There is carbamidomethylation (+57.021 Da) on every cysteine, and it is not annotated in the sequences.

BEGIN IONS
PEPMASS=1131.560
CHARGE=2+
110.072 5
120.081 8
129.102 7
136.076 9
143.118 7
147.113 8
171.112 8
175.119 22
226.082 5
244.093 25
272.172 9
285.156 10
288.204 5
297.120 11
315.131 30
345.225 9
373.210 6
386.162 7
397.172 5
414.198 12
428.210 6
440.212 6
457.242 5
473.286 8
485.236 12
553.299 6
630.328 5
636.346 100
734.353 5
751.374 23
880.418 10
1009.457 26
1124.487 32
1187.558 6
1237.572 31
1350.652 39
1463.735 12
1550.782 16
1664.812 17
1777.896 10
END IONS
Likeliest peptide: AVNEALNSLLIDEEDYQGLR
Posterior probability: 90%
Explained intensity: 87%
Bond coverage: 18 of 19
Measured neutral mass: 2261.105 Da
Order not shown by the fragments: A1-V2
Peak identities: imm Y = 136.08, a2 = 143.12, b2 = 171.11, y1 = 175.12, int NE-H2O = 226.08, int NE = 244.09, b3 = 285.16, y2 = 288.20, int NEA-H2O = 297.12, int NEA = 315.13, y3 = 345.23, b4-NH3 = 397.17, b4 = 414.20, a5 = 457.24, y4 = 473.29, b5 = 485.24, y5 = 636.35, y6-NH3 = 734.35, y6 = 751.37, y7 = 880.42, y8 = 1009.46, y9 = 1124.49, y10 = 1237.57, y11 = 1350.65, y12 = 1463.74, y13 = 1550.78, y14 = 1664.81, y15 = 1777.90

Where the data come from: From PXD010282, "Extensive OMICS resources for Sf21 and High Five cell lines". Species in the dataset: Spodoptera frugiperda and Trichoplusia ni. Conditions of this sample: strain: Sf21; material: cells; extract: tryptic peptides, high pH reversed-phase prefractionated; method: MaxQuant Andromeda peak list, HCD FTMS. Digested with trypsin. Multiply charged fragments may be listed at their singly charged m/z, since the data were charge-deconvoluted.